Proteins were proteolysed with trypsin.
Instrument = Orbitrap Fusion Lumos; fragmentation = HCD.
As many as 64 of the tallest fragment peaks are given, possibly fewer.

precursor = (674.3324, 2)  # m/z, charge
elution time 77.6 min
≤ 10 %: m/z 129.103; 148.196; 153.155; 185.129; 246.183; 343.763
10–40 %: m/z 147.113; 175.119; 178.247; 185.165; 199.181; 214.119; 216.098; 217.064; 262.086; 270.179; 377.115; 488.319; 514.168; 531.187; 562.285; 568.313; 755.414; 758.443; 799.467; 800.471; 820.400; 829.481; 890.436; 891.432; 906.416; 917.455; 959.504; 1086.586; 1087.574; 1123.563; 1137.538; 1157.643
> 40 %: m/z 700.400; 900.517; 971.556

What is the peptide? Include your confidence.
M(ox)NDATVPDVITR
Confidence in the match: very strong

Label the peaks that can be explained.
700.400 y6
900.517 y8
971.556 y9
488.319 y4
1086.586 y10
175.119 y1
262.086 b2
800.471 y7 M+1
799.467 y7
377.115 b3
531.187 b5-H2O

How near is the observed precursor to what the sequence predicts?
A theoretical m/z of 674.3323 puts the error at +0.2 ppm.

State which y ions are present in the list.
y1, y4, y6, y7, y8, y9 and y10.